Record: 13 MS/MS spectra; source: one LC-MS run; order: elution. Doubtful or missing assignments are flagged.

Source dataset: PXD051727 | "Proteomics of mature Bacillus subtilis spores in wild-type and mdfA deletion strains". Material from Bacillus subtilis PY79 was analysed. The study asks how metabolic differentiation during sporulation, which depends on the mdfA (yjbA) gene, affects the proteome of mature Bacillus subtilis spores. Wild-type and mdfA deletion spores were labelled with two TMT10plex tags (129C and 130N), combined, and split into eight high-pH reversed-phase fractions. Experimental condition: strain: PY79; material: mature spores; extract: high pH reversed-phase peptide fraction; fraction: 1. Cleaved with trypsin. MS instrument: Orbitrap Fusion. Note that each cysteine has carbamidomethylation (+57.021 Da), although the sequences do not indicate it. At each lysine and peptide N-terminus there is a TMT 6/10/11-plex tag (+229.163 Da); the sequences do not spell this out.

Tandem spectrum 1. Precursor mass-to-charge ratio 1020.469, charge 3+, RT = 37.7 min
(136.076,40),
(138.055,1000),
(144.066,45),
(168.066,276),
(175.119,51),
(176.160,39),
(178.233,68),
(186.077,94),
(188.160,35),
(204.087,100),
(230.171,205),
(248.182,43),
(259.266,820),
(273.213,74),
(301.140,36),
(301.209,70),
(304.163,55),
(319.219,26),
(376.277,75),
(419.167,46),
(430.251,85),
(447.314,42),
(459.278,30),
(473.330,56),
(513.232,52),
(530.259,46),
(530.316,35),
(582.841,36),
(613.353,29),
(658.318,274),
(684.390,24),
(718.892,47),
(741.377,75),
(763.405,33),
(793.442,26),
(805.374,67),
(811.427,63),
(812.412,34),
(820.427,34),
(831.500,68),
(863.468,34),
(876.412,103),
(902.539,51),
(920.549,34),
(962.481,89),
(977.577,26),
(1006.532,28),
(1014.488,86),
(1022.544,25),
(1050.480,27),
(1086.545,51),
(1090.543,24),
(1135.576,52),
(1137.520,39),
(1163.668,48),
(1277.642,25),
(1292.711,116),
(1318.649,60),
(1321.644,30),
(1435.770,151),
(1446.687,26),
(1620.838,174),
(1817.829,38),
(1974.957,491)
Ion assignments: imm Y 136.08 | whole tag 230.17 | a1 273.21 | b1 301.21 | y1 376.28 | y2 447.31 | b5-CH4SO 741.38 | b5 805.37 | b6-CH4SO 812.41 | y5 820.43 | b6 876.41 | b8-CH4SO 1022.54 | y7 1050.48 | b8 1086.55 | y8 1137.52
Peptide call: AM[Oxidation]NQDAPIYQGSGGGSAASN[Deamidated]DDEEAK via the M+1 peak (prob. 90%)

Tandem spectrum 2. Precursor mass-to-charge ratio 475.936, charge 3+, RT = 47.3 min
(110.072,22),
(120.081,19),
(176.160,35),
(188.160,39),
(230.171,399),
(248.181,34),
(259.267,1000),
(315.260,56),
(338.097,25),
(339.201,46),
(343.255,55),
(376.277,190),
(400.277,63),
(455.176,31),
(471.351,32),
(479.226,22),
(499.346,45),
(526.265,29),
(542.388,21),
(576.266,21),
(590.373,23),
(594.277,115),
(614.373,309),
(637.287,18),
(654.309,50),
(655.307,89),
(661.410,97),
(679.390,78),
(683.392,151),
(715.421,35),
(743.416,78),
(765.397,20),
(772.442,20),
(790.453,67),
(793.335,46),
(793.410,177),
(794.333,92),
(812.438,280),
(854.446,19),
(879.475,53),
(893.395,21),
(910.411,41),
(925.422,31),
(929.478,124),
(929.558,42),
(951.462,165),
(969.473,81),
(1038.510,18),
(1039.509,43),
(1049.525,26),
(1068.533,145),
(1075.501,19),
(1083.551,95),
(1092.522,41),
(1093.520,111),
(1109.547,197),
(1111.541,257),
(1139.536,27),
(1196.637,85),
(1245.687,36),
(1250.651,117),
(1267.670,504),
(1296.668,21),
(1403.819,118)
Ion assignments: whole tag 230.17 | a1 315.26 | internal DE[Cation:Na]A 338.10 | b1 343.26 | y1 376.28 | b2 400.28 | a3 471.35 | b3 499.35 | y3 590.37 | b4 614.37 | y4 661.41 | b5 765.40 | y5 812.44 | b7 951.46 | y8 1083.55
Peptide call: LGVDEADVK with a sodium ion in place of a proton (+21.982 Da) (unlocalised) (prob. 90%)

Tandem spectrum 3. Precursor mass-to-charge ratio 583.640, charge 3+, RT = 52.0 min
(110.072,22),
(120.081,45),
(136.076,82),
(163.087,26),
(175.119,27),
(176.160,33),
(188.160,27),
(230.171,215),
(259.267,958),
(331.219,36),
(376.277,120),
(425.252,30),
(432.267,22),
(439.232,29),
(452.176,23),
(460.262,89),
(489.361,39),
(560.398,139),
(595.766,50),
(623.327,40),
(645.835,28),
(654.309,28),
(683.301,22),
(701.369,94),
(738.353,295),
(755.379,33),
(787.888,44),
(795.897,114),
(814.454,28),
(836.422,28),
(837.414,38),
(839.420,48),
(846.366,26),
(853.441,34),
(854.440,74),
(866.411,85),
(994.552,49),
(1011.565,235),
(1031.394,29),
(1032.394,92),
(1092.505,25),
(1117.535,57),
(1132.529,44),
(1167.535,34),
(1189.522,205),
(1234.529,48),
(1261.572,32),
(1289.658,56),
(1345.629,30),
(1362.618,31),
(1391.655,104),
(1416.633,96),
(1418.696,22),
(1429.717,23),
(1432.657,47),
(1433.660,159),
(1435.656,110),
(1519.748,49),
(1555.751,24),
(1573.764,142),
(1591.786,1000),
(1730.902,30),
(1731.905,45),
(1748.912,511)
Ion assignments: imm Y 136.08 | whole tag 230.17 | b1 331.22 | y1 376.28 | a2 432.27 | internal QVSD[Cation:Na] 452.18 | b2 460.26 | y2 489.36 | y3 560.40 | b3 623.33 | b4 738.35 | b5 866.41 | y7 1011.57 | b8 1189.52 | y9 1289.66 | y10 1418.70 | precursor 1748.91
Peptide call: TEYDQVSDALK and a sodium ion in place of a proton (+21.982 Da), position not fixed by the fragments (prob. 90%)

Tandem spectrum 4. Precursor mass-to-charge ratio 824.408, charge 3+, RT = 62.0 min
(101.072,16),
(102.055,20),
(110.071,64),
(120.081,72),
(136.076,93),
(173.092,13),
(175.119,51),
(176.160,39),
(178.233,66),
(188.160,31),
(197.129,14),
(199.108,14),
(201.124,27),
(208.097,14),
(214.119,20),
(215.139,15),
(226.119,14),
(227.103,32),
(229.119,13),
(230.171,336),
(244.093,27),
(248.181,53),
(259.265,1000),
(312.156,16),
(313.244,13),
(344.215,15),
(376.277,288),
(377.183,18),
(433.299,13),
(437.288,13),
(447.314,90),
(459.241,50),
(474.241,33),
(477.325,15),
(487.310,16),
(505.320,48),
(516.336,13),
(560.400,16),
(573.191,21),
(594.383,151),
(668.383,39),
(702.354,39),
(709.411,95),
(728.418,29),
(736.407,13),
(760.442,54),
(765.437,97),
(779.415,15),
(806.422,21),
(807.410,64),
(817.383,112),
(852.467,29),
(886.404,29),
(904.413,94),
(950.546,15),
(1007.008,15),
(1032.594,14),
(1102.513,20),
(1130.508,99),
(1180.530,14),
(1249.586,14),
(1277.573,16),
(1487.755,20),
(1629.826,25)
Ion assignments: imm E 102.06 | imm F 120.08 | imm Y 136.08 | whole tag 230.17 | y1 376.28 | b2 474.24 | y2-H2O 487.31 | y2 505.32 | y3 668.38 | b4 702.35 | y4 765.44 | b5 817.38 | y5 852.47 | b6-H2O 886.40 | b6 904.41 | a8 1102.51 | b8 1130.51 | a9 1249.59 | b9 1277.57
Peptide call: EDLDDSPEFVNESPYEK (prob. 90%)

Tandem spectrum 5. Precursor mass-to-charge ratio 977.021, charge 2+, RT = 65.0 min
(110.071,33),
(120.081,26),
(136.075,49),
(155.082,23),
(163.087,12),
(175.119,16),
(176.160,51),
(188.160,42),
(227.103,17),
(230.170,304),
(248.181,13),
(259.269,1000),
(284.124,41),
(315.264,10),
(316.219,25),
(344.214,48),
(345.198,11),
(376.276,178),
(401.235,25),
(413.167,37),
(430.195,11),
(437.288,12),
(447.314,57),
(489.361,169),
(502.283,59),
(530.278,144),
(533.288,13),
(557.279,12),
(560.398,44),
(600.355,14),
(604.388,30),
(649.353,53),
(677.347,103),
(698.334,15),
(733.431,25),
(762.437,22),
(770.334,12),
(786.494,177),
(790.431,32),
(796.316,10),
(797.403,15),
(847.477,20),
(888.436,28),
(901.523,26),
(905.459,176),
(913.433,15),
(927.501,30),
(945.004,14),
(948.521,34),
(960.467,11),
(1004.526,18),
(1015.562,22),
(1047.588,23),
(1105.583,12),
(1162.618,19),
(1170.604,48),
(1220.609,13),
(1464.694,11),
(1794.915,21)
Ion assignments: imm F 120.08 | whole tag 230.17 | a1 316.22 | b1 344.21 | y1 376.28 | b2 401.24 | internal DVTN 430.20 | y2 489.36 | a3 502.28 | b3 530.28 | y3 604.39 | a4 649.35 | b4 677.35 | y4 733.43 | a5 762.44 | b5 790.43 | y5 847.48 | b6-NH3 888.44 | b6 905.46 | y6 948.52 | b7 1004.53 | y7 1047.59 | b8 1105.58 | y8 1162.62
Peptide call: NGEFIDVTNEDLK via the M+1 peak (prob. 99%)

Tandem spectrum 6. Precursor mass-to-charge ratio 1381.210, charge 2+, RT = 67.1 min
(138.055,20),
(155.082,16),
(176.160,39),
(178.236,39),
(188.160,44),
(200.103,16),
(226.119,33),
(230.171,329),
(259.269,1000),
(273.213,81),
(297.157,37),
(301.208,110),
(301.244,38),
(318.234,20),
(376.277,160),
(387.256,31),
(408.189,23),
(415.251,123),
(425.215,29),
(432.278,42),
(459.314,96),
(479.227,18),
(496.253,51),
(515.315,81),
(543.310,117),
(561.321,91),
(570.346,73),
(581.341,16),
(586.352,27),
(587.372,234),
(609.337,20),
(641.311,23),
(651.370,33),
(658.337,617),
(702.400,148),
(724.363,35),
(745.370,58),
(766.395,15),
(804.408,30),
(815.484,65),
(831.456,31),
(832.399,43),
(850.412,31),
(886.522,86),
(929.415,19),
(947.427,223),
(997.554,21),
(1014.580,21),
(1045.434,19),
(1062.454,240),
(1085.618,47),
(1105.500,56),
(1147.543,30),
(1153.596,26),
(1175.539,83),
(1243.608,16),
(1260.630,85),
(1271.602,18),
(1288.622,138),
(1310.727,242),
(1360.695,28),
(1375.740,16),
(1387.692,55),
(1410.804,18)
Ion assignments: internal PG 155.08 | internal AQ 200.10 | internal PGA 226.12 | whole tag 230.17 | a1 273.21 | internal PGAA 297.16 | b1 301.21 | y1 376.28 | a2 387.26 | b2 415.25 | internal PGAAQ 425.22 | y2-CH4SO 459.31 | internal PGAAQA 496.25 | a3 515.32 | b3 543.31 | y3-CH4SO 587.37 | b4-NH3 641.31 | y3 651.37 | b4 658.34 | y4-CH4SO 702.40 | b5 745.37 | y4 766.40 | a6 804.41 | y5-CH4SO 815.48 | b6 832.40 | y6-CH4SO 886.52 | b7-H2O 929.42 | b7 947.43 | y7-CH4SO 1014.58 | b8-NH3 1045.43 | b8 1062.45 | y8-CH4SO 1085.62 | a9 1147.54 | b9 1175.54 | a10 1260.63 | b10-NH3 1271.60 | b10 1288.62 | y11-CH4SO 1310.73 | b11 1387.69
Peptide call: ANQN[Deamidated]SSN[Deamidated]DLLVPGAAQAIDQM[Oxidation]K (prob. 99%)

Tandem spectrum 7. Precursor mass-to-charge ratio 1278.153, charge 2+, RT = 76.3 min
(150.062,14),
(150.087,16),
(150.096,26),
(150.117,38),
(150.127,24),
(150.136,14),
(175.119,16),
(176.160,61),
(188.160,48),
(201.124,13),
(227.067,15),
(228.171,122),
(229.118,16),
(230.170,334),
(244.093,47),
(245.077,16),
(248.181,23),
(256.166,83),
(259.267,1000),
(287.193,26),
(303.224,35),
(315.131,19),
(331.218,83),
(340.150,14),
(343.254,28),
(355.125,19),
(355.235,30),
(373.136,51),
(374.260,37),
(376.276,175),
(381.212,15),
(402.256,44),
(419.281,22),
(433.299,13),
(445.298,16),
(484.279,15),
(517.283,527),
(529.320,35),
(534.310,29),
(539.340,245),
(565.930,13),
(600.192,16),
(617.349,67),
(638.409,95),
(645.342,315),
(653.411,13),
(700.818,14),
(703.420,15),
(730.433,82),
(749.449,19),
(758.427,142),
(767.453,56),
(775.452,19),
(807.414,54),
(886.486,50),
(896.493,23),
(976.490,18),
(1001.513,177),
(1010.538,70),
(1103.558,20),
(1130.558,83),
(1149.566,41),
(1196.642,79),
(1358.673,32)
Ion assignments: internal LD-CO 201.12 | internal DE-H2O 227.07 | internal LD 229.12 | whole tag 230.17 | internal DQ 244.09 | internal DE 245.08 | a1 303.22 | internal ADQ 315.13 | b1 331.22 | internal QDE-H2O 355.13 | internal QDE 373.14 | a2 374.26 | y1 376.28 | b2 402.26 | b3 517.28 | y2 539.34 | a4 617.35 | y3 638.41 | b4 645.34 | a5 730.43 | y4-H2O 749.45 | b5 758.43 | y4 767.45 | b6 886.49 | y5 896.49 | b7 1001.51 | y6 1010.54 | b8 1130.56 | y8 1196.64 | b10 1358.67
Peptide call: TADQIQDELDSVNEEVYK via the M+1 peak (prob. 99%)

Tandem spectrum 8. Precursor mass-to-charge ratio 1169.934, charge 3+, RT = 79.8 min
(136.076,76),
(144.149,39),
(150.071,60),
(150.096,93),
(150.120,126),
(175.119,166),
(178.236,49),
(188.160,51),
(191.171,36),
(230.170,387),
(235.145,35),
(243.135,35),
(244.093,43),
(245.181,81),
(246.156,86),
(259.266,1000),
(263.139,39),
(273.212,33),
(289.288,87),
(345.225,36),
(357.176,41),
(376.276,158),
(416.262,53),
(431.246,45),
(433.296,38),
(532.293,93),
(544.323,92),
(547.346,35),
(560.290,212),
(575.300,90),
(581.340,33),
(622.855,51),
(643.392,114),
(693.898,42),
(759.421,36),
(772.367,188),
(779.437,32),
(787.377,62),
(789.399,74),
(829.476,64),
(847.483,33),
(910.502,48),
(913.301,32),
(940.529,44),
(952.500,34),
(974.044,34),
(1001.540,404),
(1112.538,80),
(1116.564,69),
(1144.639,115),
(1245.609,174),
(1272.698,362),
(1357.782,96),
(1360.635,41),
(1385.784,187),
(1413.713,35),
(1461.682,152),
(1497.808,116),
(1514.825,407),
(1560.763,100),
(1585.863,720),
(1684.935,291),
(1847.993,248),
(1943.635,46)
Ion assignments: -
Peptide call: no peptide assigned

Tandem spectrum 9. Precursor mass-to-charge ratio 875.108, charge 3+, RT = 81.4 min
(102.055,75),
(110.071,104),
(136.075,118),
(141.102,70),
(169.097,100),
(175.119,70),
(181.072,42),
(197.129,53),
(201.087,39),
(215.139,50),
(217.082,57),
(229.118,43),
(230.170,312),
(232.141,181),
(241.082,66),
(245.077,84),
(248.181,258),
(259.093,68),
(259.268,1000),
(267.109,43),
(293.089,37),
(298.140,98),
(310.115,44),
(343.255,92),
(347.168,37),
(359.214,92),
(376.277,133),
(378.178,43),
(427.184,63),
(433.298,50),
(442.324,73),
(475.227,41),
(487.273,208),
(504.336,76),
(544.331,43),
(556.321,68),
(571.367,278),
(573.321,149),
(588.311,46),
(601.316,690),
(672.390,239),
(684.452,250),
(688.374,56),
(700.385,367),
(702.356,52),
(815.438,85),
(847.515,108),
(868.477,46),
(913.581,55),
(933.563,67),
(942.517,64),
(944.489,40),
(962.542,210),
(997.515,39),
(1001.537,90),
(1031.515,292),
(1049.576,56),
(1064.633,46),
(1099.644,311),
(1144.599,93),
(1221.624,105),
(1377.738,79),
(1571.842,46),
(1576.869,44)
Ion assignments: imm E 102.06 | imm Y 136.08 | y1 175.12 | whole tag 230.17 | y2 232.14 | b1 343.26 | y3 347.17 | b2 442.32 | y4 475.23 | b3 571.37 | y5 588.31 | b4 684.45 | y6 702.36 | y7 815.44 | b5 847.52 | y8 944.49 | b6 962.54 | y9 1031.52 | b7 1049.58 | y10 1144.60 | b9 1221.62
Peptide call: LVEIYN[Deamidated]SGDEQISELNIQDGR via the M+1 peak (prob. 90%)

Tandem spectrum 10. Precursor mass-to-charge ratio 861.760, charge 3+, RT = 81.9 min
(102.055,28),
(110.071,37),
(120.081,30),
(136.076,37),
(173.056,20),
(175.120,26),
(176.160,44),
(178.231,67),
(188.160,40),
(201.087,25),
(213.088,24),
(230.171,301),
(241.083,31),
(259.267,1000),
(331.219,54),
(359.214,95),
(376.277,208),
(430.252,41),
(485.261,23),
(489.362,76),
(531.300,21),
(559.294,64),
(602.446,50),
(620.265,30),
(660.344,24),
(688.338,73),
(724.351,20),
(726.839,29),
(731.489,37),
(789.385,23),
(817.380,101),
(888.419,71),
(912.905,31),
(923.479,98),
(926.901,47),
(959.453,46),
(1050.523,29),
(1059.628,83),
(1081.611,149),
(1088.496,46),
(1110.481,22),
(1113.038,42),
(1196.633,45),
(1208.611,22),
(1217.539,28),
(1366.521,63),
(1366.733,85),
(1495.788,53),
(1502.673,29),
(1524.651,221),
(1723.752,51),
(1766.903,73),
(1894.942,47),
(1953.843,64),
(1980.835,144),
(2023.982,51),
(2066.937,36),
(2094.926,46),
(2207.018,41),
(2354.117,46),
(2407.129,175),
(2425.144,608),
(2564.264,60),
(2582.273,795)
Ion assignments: imm E 102.06 | whole tag 230.17 | a1 331.22 | b1 359.21 | y1 376.28 | b2 430.25 | internal EELL 485.26 | y2 489.36 | a3 531.30 | b3 559.29 | y3 602.45 | a4 660.34 | b4 688.34 | y4 731.49 | a5 789.39 | b5 817.38 | b6 888.42 | b7 959.45 | y7 1059.63 | b8 1088.50 | y18²⁺ 1113.04 | y8 1196.63 | b9 1217.54 | y10 1366.73 | y11 1495.79 | b12 1524.65 | b14 1723.75 | y14 1766.90 | a17 2066.94 | b17 2094.93
Peptide call: EAEEEAAEEAVDAQEELLK, carrying a sodium ion in place of a proton (+21.982 Da) at an undetermined site (prob. 90%)

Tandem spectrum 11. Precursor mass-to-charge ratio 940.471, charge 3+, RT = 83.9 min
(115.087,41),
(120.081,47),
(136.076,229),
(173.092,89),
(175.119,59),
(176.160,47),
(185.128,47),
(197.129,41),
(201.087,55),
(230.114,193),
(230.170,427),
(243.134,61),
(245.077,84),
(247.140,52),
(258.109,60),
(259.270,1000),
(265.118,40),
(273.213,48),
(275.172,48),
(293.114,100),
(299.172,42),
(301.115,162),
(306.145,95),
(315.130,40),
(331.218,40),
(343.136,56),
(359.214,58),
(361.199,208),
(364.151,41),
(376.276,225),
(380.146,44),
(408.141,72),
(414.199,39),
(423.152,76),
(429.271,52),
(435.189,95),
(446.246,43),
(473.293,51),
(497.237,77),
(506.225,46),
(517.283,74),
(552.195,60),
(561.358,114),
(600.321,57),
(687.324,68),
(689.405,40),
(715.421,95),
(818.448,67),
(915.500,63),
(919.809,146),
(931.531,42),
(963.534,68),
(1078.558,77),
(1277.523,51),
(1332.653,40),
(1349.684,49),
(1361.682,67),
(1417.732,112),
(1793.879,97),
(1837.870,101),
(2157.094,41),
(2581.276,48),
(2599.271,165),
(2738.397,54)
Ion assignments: imm F 120.08 | whole tag 230.17 | a1 331.22 | b1 359.21 | y1 376.28 | b2 446.25 | y2-NH3 473.29 | b3 517.28 | y3 561.36 | b4-CH4SO 600.32 | y7 963.53 | y18²⁺ 1078.56
Peptide call: ESAM[Oxidation]PALLTENGFIDTVSDANK with a sodium ion in place of a proton (+21.982 Da) (unlocalised) (prob. 40%)

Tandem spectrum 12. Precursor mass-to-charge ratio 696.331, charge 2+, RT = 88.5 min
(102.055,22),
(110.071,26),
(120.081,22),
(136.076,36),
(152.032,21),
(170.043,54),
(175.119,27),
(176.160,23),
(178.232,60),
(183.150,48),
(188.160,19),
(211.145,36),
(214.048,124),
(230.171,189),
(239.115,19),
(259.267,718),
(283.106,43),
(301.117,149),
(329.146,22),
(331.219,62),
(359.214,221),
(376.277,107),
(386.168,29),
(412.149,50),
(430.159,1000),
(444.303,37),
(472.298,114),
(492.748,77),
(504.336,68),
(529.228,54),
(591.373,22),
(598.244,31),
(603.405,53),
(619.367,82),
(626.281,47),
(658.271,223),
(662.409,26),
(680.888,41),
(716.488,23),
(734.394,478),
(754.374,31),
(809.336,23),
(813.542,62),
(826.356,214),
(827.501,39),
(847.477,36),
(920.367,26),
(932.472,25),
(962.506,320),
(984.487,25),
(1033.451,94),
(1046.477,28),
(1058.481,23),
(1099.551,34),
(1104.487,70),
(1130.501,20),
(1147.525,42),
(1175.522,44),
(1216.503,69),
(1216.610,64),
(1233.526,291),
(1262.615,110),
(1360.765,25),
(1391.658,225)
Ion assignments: imm E 102.06 | imm F 120.08 | imm Y 136.08 | y1-H2O 152.03 | y1 170.04 | whole tag 230.17 | a1 331.22 | b1 359.21 | y3-H2O 412.15 | y3 430.16 | a2 444.30 | b2 472.30 | a3 591.37 | b3 619.37 | y5 658.27 | b4 734.39 | b5 847.48 | y7 920.37 | b6 962.51 | y8 1033.45 | precursor 1391.66
Peptide call: ELFDIDPYE + a sodium ion in place of a proton (+21.982 Da) (site open) (prob. 90%)

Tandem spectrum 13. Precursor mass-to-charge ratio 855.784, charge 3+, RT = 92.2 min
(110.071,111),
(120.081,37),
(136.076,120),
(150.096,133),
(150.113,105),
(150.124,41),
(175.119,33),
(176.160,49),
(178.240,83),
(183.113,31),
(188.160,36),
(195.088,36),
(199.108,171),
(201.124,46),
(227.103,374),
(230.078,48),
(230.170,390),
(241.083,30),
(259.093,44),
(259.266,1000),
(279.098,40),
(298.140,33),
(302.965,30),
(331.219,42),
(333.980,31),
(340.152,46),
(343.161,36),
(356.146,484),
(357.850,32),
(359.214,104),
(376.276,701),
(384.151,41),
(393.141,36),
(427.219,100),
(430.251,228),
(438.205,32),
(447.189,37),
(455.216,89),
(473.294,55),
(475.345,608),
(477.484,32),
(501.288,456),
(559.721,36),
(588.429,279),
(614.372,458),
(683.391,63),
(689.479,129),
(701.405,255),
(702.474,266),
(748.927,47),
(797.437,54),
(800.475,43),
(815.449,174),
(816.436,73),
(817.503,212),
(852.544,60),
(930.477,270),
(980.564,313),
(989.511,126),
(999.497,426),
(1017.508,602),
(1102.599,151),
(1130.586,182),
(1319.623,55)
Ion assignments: imm Y 136.08 | internal LS-H2O 183.11 | internal PE-CO 199.11 | internal LS 201.12 | internal PE 227.10 | internal NN[Deamidated] 230.08 | whole tag 230.17 | internal EE-H2O 241.08 | internal EE 259.09 | internal YD 279.10 | a1 331.22 | internal DNL 343.16 | internal PEE 356.15 | b1 359.21 | y1 376.28 | internal YDN 393.14 | internal SIPE 427.22 | b2 430.25 | internal PEEV 455.22 | a3 473.29 | y2 475.35 | b3 501.29 | y3 588.43 | b4 614.37 | b5-H2O 683.39 | b5 701.41 | y4 702.47 | b6-H2O 797.44 | y5-NH3 800.48 | b6 815.45 | y5 817.50 | b7 930.48 | y6 980.56 | a8 989.51 | b8-H2O 999.50 | b8 1017.51 | a9 1102.60 | b9 1130.59
Peptide call: EAALSNN[Deamidated]SIPEEVYDNLVK via the M+1 peak (prob. 90%)